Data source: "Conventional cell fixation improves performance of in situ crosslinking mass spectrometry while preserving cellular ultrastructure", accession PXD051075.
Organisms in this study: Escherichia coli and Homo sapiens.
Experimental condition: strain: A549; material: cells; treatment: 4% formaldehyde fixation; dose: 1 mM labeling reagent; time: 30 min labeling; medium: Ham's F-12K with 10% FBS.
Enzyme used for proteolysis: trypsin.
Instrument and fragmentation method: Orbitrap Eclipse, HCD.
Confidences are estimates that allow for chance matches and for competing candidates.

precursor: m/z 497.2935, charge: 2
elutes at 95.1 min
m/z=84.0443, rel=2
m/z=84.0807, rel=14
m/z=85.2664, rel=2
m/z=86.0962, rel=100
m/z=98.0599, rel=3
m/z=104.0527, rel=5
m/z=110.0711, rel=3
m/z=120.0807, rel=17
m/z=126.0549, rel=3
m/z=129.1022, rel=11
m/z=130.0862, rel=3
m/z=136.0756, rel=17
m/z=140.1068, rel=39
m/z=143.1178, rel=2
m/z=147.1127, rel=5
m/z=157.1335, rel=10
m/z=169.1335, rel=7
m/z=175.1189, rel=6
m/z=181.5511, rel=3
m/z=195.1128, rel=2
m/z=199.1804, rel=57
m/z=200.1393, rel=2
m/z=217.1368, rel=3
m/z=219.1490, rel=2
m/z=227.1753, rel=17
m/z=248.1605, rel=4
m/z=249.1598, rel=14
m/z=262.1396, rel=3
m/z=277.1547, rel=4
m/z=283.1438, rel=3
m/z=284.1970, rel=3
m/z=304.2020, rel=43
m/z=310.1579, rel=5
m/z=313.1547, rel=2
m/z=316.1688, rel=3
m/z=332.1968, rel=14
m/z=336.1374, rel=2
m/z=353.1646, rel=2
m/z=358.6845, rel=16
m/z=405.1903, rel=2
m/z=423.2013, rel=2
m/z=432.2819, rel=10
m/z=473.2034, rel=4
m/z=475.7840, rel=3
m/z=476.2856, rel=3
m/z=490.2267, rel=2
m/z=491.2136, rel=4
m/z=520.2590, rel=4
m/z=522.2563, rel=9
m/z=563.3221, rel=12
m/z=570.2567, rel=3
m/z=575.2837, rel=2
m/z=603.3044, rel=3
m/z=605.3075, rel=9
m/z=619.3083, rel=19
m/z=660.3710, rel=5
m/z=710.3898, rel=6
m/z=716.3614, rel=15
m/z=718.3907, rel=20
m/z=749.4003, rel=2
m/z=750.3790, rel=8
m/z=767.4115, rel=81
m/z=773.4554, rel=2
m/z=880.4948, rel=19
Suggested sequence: ILGFMK(prop)TK
Confidence: high, 90%
Modified residues: propionylation on K6
Theoretical neutral mass: 992.5729 Da
Cleavages seen: 7 of 7
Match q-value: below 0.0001
From protein: Leucine-rich PPR motif-containing protein, mitochondrial (LRPPRC, P42704)
Protein positions: 219-226
Protein's organism: Homo sapiens
Stretches of unproven order: none
Fragment assignments: 84.0807 (imm(K-NH3)), 86.0962 (imm(L/I)), 104.0527 (imm(M)), 120.0807 (imm(F)), 129.1022 (y1-H2O), 130.0862 (y1-NH3), 147.1127 (y1), 199.1804 (a2), 227.1753 (b2), 248.1605 (y2), 284.1970 (b3), 316.1688 (int MK(prop)), 336.1374 (int GFM), 432.2819 (y3), 520.2590 (int GFMK(prop)), 563.3221 (y4), 710.3898 (y5), 749.4003 (y6-H2O), 750.3790 (y6-NH3), 767.4115 (y6), 880.4948 (y7)